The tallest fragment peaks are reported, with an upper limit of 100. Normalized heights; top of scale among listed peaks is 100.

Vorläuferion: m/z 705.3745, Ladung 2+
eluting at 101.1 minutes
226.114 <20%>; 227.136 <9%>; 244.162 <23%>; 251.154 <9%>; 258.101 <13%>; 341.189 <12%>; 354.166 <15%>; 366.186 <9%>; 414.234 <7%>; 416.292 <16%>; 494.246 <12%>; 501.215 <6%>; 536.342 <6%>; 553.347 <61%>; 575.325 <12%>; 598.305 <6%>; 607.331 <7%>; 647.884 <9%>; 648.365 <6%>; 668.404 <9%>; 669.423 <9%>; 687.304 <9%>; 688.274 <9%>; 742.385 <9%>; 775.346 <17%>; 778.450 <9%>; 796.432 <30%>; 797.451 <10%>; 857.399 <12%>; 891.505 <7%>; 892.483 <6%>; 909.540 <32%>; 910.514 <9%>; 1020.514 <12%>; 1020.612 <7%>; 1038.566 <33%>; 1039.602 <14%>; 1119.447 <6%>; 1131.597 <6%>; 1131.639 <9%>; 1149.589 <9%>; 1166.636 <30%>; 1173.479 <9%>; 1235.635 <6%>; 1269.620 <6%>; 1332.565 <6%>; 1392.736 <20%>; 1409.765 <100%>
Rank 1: DKQEIQDHLKR 99%
Mods: none
Elemental formula: C59H100N20O20
Monoisotopic mass: 1408.7423 Da
Mass error: -5.5 ppm
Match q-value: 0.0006
Organism: Helicobacter pylori
Measured neutral mass: 1408.734 Da
Residues the ladder does not order: D1-K2, L9-K10
What each peak is:
416.292	y3
553.347	y4
796.432	y6
909.540	y7
1038.566	y8
1166.636	y9
742.385	b6
857.399	b7
1235.635	b10
891.505	y7-H2O
892.483	y7-NH3
1149.589	y9-NH3

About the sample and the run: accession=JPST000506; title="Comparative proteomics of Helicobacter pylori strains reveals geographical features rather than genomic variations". Conditions of this sample: organism: Helicobacter pylori. The protein sample was treated with trypsin for digestion.